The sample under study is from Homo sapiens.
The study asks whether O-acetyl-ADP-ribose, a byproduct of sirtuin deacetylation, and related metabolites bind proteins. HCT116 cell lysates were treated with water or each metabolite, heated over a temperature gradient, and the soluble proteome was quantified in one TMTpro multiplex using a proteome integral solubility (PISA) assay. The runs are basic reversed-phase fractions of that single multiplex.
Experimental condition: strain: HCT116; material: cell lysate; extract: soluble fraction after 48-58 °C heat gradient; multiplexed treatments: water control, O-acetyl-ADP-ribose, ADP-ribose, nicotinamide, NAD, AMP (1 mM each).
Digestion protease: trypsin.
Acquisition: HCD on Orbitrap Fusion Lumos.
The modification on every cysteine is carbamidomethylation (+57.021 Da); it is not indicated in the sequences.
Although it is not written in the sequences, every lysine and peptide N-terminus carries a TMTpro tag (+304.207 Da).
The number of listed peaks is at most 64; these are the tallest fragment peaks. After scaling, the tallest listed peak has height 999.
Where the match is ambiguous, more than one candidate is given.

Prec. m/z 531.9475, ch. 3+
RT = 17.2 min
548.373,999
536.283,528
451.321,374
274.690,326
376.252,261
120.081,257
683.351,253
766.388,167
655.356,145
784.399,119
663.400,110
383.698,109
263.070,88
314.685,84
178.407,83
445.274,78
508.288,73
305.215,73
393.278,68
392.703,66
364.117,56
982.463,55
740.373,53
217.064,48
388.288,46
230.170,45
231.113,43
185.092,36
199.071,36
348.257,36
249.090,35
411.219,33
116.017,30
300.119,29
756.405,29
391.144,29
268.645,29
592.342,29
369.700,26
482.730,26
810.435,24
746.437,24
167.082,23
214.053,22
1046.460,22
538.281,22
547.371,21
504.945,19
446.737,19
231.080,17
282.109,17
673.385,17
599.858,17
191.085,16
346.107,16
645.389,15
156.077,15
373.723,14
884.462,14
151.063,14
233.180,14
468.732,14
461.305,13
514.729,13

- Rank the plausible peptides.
  ACFTM[Oxidation]DPK
Confidence: 99%

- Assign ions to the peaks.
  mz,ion
120.081,imm(F)
231.080,int TM[Oxidation]-H2O
249.090,int TM[Oxidation]
263.070,int M[Oxidation]D
274.690,y2++
305.215,whole tag
346.107,int TM[Oxidation]D-H2O
348.257,a1+
364.117,int TM[Oxidation]D
376.252,b1+
451.321,y1+
508.288,a2+
536.283,b2+
548.373,y2+
645.389,y3-H2O+
655.356,a3+
663.400,y3+
683.351,b3+
746.437,y4-CH4SO+
756.405,a4+
766.388,b4-H2O+
784.399,b4+
810.435,y4+
982.463,b6-CH4SO+
1046.460,b6+

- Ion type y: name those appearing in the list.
  y1, y2, y3 and y4.

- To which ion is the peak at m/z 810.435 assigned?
  Assignment for m/z 810.435: y4+, i.e. the last 4 residues (MDPK), charge 1+.